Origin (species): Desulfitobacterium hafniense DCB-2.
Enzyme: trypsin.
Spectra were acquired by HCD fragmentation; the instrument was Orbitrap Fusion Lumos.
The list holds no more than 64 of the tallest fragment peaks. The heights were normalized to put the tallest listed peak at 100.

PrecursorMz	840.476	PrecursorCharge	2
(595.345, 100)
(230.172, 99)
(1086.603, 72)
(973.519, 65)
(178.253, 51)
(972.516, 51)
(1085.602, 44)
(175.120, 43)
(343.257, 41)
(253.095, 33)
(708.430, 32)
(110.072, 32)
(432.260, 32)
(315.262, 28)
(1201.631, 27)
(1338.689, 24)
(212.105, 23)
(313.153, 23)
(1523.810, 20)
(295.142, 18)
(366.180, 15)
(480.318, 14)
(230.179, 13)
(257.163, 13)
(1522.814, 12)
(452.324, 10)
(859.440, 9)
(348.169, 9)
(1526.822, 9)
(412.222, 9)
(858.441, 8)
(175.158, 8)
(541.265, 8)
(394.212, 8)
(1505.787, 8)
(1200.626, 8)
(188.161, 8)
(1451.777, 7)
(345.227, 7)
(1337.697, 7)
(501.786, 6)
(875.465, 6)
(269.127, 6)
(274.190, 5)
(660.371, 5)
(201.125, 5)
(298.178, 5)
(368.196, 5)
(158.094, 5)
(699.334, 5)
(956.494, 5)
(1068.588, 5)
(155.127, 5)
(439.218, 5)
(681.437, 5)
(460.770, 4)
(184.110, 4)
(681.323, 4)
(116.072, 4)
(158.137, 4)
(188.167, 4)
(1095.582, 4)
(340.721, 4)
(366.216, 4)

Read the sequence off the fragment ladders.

Taking the precursor at m/z 840.476 with its charge of 2+, we get a neutral mass of 1678.937 Da.

y series, reading in from the C-terminus, initial value water plus a proton (19.018):
y1 175.120: +156.102 = R
y2 274.190: +99.070 = V
y3 345.227: +71.037 = A
y4 432.260: +87.033 = S
y6 660.371: +228.111 = a gap (could be D + L/I, or E + V, or M + P, in either order)
y8 875.465: +215.094 = a gap (could be N + T, or Q + S, in either order)
y9 972.516: +97.051 = P
y10 1085.602: +113.086 = L/I
y11 1200.626: +115.024 = D
y12 1337.697: +137.071 = H
From: last y ion; to: whole peptide (MH+); difference: 342.25 = L/I with the terminal +229.16

Beginning at a proton (1.007), read the b ions from the N-terminus:
b1 343.257: +342.250 = L/I with the terminal +229.16
b2 480.318: +137.061 = H
b3 595.345: +115.027 = D
b4 708.430: +113.085 = L/I

From these steps alone: [TMT6plex]-LHDLP<gap 215.094><gap 228.111>SAVR. L = Leu or Ile.

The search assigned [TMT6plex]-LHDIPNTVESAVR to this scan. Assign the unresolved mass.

215.094 = NT (calculated 215.091)
228.111 = VE (calculated 228.111)
Whole peptide: calculated 1678.921 Da, measured 1678.937.

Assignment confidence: 99%
Annotation: 110.072 imm. H | 158.094 y1-NH3 | 175.120 y1 | 184.110 int(PN-CO) | 201.125 int(TV) | 212.105 int(PN) | 230.172 whole tag | 253.095 int(HD) | 257.163 y2-NH3 | 274.190 y2 | 295.142 int(PNT-H2O) | 313.153 int(PNT) | 315.262 a1 | 343.257 b1 | 345.227 y3 | 366.180 int(HDI) | 412.222 int(PNTV) | 432.260 y4 | 452.324 a2 | 480.318 b2 | 501.786 b7-H2O++ | 541.265 int(PNTVE) | 595.345 b3 | 660.371 y6 | 708.430 b4 | 858.441 y8-NH3 | 875.465 y8 | 972.516 y9 | 1085.602 y10 | 1200.626 y11 | 1337.697 y12